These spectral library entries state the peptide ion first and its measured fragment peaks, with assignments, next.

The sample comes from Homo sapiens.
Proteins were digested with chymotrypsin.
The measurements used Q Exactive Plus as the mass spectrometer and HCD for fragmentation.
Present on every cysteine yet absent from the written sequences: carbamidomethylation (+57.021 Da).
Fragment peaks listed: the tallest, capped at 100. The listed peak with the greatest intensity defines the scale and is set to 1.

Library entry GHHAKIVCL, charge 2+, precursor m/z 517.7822
101.07 [0.09]
102.06 [0.11]
104.05 [0.06]
110.07 [0.54] imm(H)
112.09 [0.06]
115.09 [0.09]
120.08 [0.16]
122.07 [0.08]
129.07 [0.06]
129.09 [0.08]
129.10 [1.00]
130.05 [0.06]
132.10 [0.13] y1+
133.04 [0.12] imm(C(cam))
136.08 [0.43]
141.10 [0.09]
150.07 [0.06]
156.08 [0.18]
157.13 [0.06]
165.05 [0.06]
167.09 [0.25] a2+
169.10 [0.06]
173.13 [0.07]
178.06 [0.25]
181.10 [0.08]
182.08 [0.10]
188.07 [0.09]
195.09 [0.90] b2+
205.10 [0.10]
209.10 [0.14]
210.02 [0.06]
226.15 [0.06]
241.15 [0.07]
246.13 [0.12]
260.10 [0.14]
274.12 [0.15] y2-H2O+
275.10 [0.09]
278.12 [0.06]
292.13 [0.54] y2+
308.69 [0.07]
314.14 [0.33] b3-H2O+
318.15 [0.07]
332.14 [0.11] b3+
337.20 [0.11] internal-HAK
346.16 [0.10] internal-HHA
358.22 [0.06]
388.70 [0.06]
391.20 [0.06] y3+
402.70 [0.08]
403.18 [0.12] b4+
420.74 [0.18] y7++
432.27 [0.09]
435.22 [0.06]
438.24 [0.11]
449.24 [0.12]
449.58 [0.06]
450.28 [0.11] internal-HAKI
450.72 [0.06]
452.74 [0.06]
454.92 [0.16]
455.25 [0.96]
455.58 [0.33]
461.24 [0.09]
466.26 [0.06]
489.26 [0.09] y8++
490.26 [0.07]
495.27 [0.07]
496.24 [0.07]
497.26 [0.06]
497.59 [0.09]
500.26 [0.24]
503.26 [0.08]
511.60 [0.21]
511.94 [0.20]
512.27 [0.10]
531.28 [0.23] b5+
549.35 [0.14]
573.29 [0.08]
589.31 [0.06]
591.31 [0.06]
595.32 [0.07]
603.32 [0.06]
626.35 [0.16] b6-H2O+
632.37 [0.14] y5+
644.36 [0.15] b6+
652.85 [0.06]
661.84 [0.08]
664.85 [0.06]
676.86 [0.06]
697.35 [0.06]
702.34 [0.06]
703.41 [0.13] y6+
708.39 [0.06]
709.37 [0.12]
743.42 [0.14] b7+
745.88 [0.07]
792.45 [0.06]
840.47 [0.35] y7+
900.42 [0.06]
1069.52 [0.06]
Confidence in the match: secure, 99%